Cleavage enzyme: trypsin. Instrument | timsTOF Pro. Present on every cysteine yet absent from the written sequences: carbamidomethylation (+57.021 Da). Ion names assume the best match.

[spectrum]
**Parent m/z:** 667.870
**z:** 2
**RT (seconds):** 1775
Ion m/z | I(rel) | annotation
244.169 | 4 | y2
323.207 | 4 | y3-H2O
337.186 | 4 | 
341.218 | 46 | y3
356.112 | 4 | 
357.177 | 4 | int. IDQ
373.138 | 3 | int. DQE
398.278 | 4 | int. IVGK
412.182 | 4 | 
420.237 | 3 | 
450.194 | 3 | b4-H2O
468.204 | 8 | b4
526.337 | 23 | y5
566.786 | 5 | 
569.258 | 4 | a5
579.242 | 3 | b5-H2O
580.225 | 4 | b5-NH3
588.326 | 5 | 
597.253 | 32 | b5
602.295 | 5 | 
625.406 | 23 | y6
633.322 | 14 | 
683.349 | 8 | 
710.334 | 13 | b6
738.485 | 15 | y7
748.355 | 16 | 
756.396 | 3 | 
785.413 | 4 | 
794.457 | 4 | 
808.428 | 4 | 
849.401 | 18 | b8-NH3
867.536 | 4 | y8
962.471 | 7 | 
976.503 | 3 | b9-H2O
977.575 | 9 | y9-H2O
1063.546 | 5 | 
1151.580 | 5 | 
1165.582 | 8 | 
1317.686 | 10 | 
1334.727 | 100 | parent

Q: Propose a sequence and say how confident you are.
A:
1. (-17.03)-QIDQEIVGKPPK | 0.99

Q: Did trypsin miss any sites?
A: No.

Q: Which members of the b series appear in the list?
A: b4, b5 and b6.